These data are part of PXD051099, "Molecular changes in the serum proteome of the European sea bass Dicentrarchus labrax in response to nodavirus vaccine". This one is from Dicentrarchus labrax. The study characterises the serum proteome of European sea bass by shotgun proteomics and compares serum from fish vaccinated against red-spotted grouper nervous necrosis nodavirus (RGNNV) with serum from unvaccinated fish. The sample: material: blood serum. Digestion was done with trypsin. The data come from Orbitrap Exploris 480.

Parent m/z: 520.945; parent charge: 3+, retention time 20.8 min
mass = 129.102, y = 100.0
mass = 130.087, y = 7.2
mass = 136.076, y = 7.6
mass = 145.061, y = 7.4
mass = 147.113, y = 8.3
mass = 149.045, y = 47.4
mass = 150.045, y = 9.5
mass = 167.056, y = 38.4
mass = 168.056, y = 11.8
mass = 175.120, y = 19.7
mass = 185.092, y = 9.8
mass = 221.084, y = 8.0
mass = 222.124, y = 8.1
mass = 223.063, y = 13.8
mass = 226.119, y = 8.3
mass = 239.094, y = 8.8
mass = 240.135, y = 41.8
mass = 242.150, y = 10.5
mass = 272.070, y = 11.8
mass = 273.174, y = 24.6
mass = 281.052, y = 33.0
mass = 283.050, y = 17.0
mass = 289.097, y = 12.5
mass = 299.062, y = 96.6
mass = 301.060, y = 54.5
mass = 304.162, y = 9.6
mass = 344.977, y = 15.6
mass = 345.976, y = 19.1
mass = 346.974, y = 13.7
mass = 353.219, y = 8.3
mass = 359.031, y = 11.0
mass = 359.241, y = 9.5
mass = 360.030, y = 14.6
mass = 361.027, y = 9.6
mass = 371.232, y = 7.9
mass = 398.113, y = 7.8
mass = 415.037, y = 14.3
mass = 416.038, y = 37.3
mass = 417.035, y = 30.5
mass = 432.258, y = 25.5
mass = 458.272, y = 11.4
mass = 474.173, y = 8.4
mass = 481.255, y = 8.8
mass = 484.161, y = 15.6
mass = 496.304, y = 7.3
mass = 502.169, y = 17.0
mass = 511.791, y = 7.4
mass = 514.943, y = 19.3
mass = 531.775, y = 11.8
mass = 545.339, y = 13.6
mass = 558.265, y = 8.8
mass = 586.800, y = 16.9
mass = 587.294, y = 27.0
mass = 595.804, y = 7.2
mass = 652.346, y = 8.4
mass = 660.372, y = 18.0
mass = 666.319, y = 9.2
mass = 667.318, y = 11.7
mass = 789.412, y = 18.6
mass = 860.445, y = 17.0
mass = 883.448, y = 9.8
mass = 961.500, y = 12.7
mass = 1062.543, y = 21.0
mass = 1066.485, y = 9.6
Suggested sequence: EKIQTTAEDIKER
Chance of being right: 0.99
Competing matches: nothing close
Modified residues: none
Formula: C65H113N19O25
Theoretical neutral mass: 1559.8155 Da
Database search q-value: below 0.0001
Protein's organism: Dicentrarchus labrax
Peak assignments:
mz,ion
175.120,y1
240.135,b2-H2O
273.174,y4^2
304.162,y2
353.219,b3-H2O
371.232,b3
432.258,y3
481.255,y8^2
514.943,p-H2O^3
531.775,y9^2
545.339,y4
586.800,y10-H2O^2
587.294,y10-NH3^2
595.804,y10^2
652.346,y11^2
660.372,y5
789.412,y6
860.445,y7
883.448,b8-H2O
961.500,y8
1062.543,y9